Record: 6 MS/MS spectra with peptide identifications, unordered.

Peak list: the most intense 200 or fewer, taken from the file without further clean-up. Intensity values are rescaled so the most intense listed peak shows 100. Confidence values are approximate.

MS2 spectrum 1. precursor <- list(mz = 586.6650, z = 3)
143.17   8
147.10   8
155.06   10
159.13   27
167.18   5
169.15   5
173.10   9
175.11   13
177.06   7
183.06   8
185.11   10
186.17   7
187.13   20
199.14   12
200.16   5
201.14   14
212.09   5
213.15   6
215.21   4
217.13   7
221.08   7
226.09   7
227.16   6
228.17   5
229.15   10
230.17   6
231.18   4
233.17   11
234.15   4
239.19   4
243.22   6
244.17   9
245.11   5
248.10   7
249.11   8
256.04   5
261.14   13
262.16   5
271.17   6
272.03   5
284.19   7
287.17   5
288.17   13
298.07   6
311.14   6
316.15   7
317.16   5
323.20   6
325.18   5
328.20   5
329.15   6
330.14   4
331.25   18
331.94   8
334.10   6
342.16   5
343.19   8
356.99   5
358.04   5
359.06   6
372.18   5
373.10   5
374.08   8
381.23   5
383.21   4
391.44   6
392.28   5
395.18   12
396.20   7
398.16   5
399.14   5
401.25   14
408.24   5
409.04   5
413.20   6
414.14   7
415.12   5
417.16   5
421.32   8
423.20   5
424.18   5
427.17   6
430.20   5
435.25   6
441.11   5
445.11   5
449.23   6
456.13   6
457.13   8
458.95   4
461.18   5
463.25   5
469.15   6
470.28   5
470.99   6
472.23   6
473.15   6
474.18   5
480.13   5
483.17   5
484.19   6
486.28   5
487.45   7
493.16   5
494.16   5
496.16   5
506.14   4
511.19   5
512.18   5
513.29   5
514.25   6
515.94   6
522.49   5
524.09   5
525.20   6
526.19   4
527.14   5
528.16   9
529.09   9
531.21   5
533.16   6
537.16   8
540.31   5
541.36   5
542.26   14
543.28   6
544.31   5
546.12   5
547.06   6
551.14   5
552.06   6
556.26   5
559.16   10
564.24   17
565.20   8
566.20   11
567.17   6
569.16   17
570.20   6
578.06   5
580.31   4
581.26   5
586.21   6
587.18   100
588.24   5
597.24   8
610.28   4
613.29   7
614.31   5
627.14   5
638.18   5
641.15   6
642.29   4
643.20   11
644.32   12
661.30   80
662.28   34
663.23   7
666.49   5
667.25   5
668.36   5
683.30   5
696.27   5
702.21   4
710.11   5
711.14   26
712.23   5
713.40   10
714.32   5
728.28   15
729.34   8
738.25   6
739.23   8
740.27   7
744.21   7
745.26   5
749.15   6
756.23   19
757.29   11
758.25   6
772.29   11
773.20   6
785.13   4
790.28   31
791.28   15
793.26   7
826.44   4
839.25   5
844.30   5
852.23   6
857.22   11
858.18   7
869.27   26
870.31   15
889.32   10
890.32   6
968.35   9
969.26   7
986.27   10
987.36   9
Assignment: LN[+0.9840]GKNIDLVEPYILR 99%
Residues whose order the peaks leave open: L1-N2, G3-K4
Explained peaks:
* 175.11 = y1
* 201.14 = y3++ or a2
* 229.15 = b2
* 288.17 = y2
* 401.25 = y3
* 414.14 = b4
* 528.16 = b5
* 559.16 = y9++
* 564.24 = y4
* 565.20 = y4 iso1
* 661.30 = y5
* 662.28 = y5 iso1
* 756.23 = b7
* 757.29 = b7 iso1
* 790.28 = y6
* 791.28 = y6 iso1
* 869.27 = b8
* 870.31 = b8 iso1
* 889.32 = y7
* 890.32 = y7 iso1
* 968.35 = b9
* 969.26 = b9 iso1

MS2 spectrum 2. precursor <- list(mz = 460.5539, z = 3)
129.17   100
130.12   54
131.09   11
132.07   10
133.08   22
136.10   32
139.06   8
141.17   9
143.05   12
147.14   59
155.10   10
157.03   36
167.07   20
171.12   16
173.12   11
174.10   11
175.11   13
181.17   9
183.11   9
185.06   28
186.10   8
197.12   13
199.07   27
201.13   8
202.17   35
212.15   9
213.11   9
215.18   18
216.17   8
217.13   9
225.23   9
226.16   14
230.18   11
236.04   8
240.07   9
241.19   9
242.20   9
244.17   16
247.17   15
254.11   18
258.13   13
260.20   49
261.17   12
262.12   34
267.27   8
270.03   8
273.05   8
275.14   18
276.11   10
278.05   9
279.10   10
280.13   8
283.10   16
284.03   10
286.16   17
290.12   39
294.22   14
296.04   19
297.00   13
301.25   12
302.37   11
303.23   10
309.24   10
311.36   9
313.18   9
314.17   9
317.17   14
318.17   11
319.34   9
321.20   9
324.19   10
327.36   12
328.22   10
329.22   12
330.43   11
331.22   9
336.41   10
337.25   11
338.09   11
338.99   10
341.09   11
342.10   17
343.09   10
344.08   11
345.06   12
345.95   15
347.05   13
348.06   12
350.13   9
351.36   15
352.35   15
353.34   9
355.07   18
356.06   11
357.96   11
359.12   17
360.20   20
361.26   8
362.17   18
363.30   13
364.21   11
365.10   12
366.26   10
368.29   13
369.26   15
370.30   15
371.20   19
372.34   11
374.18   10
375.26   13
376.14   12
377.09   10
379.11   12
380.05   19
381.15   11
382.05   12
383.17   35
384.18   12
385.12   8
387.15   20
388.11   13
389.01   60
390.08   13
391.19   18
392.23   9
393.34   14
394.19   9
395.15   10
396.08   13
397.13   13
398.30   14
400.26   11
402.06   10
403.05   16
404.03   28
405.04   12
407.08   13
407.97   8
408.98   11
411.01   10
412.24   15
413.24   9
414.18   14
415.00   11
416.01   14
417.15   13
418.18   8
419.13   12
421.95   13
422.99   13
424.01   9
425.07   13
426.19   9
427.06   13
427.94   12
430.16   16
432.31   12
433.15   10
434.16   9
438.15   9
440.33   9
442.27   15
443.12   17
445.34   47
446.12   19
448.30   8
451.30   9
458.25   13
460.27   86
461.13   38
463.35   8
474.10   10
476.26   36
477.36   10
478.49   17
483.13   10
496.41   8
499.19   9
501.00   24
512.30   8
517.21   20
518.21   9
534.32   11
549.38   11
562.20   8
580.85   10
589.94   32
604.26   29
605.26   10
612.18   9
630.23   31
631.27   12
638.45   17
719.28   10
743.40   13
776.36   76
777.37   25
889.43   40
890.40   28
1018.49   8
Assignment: SNC[+57.0215]EIGDKSEIK 99%
Residues whose order the peaks leave open: S1-N2, I5-K8, S9-E10
Explained peaks:
* 129.17 = y1-H2O
* 147.14 = y1
* 202.17 = b2
* 260.20 = y2
* 362.17 = b3
* 445.34 = y8++
* 476.26 = y4
* 477.36 = y4 iso1
* 589.94 = y10++
* 604.26 = b5 or y5
* 776.36 = y7 or b7
* 889.43 = y8
* 890.40 = y8 iso1
* 1018.49 = y9

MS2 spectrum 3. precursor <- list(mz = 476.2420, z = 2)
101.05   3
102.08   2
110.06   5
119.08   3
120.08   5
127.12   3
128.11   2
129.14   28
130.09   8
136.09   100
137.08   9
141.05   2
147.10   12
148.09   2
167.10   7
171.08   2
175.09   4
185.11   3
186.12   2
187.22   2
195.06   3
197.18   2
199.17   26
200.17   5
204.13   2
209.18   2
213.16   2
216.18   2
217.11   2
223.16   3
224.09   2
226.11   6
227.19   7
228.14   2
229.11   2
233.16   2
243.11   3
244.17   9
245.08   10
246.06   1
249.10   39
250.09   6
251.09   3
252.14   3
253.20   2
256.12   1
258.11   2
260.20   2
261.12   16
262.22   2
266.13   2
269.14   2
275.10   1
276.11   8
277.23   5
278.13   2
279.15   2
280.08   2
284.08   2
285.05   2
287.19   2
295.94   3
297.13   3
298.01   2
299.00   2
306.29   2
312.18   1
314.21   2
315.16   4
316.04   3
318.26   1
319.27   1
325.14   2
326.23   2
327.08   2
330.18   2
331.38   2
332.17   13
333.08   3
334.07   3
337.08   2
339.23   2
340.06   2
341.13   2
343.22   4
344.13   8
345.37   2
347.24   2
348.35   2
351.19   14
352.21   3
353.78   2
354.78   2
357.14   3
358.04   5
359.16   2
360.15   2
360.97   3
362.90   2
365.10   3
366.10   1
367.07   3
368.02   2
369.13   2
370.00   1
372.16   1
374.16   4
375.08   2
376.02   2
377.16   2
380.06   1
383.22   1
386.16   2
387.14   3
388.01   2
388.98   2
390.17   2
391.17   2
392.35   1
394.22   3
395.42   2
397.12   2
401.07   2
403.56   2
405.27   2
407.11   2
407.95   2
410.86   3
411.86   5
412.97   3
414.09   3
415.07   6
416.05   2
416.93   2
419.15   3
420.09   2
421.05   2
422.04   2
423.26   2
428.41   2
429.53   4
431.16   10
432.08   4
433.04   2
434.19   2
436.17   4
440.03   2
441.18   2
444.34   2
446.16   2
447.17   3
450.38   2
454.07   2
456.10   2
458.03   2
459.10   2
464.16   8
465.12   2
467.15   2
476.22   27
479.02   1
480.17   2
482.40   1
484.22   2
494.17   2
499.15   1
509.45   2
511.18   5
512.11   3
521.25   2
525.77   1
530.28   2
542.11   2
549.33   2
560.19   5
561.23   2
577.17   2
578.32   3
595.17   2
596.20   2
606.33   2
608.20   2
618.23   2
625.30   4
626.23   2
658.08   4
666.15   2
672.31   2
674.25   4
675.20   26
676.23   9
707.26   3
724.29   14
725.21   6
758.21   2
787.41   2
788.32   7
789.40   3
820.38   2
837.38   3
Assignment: YLN[+0.9840]EVANK 99%
Residues whose order the peaks leave open: Y1-L2, N3-E4
Explained peaks:
* 129.14 = y1-H2O
* 147.10 = y1
* 243.11 = y2-H2O
* 244.17 = y2-NH3
* 249.10 = a2
* 261.12 = y2
* 332.17 = y3
* 374.16 = b3-H2O
* 431.16 = y4
* 432.08 = y4 iso1
* 674.25 = b6-NH3
* 675.20 = y6
* 676.23 = y6 iso1

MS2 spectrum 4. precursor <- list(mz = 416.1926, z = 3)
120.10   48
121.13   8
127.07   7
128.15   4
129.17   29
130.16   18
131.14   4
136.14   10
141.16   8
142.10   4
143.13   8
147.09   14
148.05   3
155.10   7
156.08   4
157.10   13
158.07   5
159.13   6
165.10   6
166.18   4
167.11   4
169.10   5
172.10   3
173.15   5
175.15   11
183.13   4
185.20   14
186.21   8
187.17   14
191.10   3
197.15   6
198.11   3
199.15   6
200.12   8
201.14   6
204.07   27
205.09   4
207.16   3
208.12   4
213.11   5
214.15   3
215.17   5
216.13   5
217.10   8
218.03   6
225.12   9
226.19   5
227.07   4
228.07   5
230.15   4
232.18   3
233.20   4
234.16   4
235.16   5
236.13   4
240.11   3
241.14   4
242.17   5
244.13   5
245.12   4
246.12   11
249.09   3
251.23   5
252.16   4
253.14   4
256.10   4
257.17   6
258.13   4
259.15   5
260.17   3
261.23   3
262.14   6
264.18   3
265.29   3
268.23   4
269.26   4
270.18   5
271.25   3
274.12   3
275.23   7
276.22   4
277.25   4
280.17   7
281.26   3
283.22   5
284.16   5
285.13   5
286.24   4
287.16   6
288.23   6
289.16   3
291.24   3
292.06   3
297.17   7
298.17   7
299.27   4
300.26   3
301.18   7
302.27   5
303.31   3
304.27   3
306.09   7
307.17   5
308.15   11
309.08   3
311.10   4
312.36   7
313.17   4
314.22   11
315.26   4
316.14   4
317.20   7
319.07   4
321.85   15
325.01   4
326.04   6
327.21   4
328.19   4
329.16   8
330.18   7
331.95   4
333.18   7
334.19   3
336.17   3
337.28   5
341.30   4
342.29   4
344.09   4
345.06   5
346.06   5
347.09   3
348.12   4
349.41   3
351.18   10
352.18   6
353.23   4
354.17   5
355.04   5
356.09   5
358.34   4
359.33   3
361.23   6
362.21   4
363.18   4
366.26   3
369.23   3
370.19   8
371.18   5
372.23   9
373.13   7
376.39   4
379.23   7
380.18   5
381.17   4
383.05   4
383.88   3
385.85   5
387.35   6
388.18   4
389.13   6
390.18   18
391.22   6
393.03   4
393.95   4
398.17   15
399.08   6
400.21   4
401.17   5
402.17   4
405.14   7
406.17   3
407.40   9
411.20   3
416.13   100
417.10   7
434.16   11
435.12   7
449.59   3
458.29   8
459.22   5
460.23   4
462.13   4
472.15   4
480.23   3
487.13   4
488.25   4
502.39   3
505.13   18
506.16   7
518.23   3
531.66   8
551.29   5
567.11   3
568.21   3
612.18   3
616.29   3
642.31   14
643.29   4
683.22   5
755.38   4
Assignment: SPFC[+57.0215]IHN[+0.9840]GTGR 99%
Residues whose order the peaks leave open: S1-P2, F3-C4
Explained peaks:
* 120.10 = immonium F
* 157.10 = a2 or y1-H2O
* 175.15 = y1
* 185.20 = b2
* 232.18 = y2
* 321.85 = y6++
* 333.18 = y3
* 390.18 = y4
* 391.22 = y4 iso1
* 505.13 = y5
* 506.16 = y5 iso1
* 642.31 = y6
* 643.29 = y6 iso1
* 755.38 = y7

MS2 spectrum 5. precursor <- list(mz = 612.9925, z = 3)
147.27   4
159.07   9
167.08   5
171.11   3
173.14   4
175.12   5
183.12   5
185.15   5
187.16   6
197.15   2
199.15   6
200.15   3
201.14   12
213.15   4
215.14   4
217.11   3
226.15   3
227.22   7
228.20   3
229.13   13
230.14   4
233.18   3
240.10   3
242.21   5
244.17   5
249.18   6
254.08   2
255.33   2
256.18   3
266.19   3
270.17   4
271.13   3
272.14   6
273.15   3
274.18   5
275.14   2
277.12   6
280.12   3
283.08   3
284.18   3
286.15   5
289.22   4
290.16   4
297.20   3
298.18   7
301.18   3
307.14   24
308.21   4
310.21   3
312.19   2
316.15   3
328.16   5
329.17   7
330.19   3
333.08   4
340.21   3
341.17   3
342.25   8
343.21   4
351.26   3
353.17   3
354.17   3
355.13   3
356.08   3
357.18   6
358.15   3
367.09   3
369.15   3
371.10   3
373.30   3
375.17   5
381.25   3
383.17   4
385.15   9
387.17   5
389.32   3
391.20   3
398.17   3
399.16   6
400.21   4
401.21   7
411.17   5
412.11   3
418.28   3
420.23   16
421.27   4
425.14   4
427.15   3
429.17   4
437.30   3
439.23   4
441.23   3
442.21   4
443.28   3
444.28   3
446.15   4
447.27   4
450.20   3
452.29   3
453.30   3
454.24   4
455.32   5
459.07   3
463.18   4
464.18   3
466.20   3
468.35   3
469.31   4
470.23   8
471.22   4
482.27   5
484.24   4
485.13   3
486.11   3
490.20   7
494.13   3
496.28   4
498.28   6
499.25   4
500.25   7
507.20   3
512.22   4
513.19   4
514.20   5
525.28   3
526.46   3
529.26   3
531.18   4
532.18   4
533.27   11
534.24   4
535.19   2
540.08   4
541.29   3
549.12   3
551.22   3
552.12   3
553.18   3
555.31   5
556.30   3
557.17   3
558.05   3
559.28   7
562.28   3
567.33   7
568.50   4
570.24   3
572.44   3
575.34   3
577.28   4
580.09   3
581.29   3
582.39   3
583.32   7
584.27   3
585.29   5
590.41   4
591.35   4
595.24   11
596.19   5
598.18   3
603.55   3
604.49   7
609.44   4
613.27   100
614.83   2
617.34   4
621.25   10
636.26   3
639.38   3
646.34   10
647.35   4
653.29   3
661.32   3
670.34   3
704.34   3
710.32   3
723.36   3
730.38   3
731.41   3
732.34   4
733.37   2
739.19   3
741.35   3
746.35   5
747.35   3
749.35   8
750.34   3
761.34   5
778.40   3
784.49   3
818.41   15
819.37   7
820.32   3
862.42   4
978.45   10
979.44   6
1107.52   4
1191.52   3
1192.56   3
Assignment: IKDLIFEC[+57.0215]GDLLIC[+57.0215]K 99%
Residues whose order the peaks leave open: C14-K15
Explained peaks:
* 242.21 = b2
* 307.14 = y2
* 329.17 = a3
* 357.18 = b3
* 420.23 = y3
* 421.27 = y3 iso1
* 452.29 = b4-H2O
* 470.23 = b4
* 533.27 = y4
* 534.24 = y4 iso1
* 583.32 = b5
* 584.27 = b5 iso1
* 646.34 = y5
* 647.35 = y5 iso1
* 730.38 = b6
* 761.34 = y6
* 818.41 = y7
* 819.37 = y7 iso1
* 862.42 = y14++
* 978.45 = y8
* 979.44 = y8 iso1
* 1107.52 = y9
* 1191.52 = b10
* 1192.56 = b10 iso1

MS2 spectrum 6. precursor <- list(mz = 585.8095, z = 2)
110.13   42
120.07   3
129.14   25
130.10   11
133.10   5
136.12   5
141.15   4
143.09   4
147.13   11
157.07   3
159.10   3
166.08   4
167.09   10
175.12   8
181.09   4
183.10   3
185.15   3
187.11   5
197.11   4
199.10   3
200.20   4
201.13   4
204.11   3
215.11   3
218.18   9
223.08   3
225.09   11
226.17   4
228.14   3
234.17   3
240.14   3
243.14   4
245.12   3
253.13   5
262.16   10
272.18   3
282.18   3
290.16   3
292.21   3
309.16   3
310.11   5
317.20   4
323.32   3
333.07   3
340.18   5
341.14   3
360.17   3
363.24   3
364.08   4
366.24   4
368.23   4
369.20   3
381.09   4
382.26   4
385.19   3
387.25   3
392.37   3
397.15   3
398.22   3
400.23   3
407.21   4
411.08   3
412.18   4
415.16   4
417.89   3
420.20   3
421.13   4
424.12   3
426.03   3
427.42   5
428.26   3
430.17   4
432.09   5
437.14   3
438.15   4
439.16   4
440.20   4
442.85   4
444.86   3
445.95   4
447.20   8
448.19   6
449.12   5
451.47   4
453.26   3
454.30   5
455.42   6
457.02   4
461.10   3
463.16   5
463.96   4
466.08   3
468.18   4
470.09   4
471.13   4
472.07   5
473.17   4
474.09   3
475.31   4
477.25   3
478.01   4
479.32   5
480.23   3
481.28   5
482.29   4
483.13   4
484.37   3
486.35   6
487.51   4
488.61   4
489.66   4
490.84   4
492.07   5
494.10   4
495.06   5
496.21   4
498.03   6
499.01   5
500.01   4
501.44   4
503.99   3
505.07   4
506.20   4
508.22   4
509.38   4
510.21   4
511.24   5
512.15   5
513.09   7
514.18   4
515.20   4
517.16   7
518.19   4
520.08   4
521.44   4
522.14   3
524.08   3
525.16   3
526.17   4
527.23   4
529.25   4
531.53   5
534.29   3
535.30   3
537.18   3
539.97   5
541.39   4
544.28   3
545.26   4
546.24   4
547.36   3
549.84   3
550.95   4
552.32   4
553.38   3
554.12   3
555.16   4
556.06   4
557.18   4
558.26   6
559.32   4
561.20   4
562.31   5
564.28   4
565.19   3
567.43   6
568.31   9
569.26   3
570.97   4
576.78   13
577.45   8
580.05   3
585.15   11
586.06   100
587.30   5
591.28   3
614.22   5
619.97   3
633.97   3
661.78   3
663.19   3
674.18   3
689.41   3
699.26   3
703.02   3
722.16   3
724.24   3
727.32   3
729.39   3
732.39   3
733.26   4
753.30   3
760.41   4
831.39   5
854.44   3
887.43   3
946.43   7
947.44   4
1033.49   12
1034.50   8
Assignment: HSN[+0.9840]ASKLDVAK 99%
Residues whose order the peaks leave open: S5-K6, L7-D8
Explained peaks:
* 129.14 = y1-H2O
* 147.13 = y1
* 197.11 = a2
* 218.18 = y2
* 225.09 = b2
* 317.20 = y3
* 340.18 = b3
* 411.08 = b4
* 545.26 = y5
* 576.78 = prec-H2O++
* 760.41 = y7
* 854.44 = b8
* 946.43 = y9
* 947.44 = y9 iso1
* 1033.49 = y10
* 1034.50 = y10 iso1

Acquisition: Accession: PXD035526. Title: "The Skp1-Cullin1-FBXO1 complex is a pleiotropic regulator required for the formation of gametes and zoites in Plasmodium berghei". Sample origin: Plasmodium berghei anka. Low-resolution MS/MS; allow 0.5 m/z on fragment masses.